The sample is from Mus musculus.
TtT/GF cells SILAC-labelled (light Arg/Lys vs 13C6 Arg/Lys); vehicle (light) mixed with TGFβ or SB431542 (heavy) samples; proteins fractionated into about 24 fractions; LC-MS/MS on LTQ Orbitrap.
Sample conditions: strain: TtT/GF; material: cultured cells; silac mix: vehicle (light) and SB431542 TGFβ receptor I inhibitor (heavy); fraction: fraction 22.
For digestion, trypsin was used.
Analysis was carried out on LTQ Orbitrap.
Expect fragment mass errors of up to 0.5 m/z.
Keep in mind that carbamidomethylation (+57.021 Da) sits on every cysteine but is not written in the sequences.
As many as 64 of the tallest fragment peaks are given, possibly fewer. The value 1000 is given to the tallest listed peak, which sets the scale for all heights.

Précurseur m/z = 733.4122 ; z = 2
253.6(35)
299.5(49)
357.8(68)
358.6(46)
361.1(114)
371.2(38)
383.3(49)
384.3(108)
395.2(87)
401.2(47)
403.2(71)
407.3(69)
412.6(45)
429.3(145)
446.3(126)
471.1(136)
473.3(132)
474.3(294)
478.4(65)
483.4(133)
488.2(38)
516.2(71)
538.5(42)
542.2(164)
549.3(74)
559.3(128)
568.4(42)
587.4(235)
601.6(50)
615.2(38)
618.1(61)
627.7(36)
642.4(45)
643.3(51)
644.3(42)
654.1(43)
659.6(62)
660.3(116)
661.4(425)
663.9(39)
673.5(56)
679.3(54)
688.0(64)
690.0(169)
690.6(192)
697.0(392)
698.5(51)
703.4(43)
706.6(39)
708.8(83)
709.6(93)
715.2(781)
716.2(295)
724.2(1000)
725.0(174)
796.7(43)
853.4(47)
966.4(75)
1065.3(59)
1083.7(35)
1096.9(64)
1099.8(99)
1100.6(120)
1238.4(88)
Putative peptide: unidentified
Observed mass: 1464.810 Da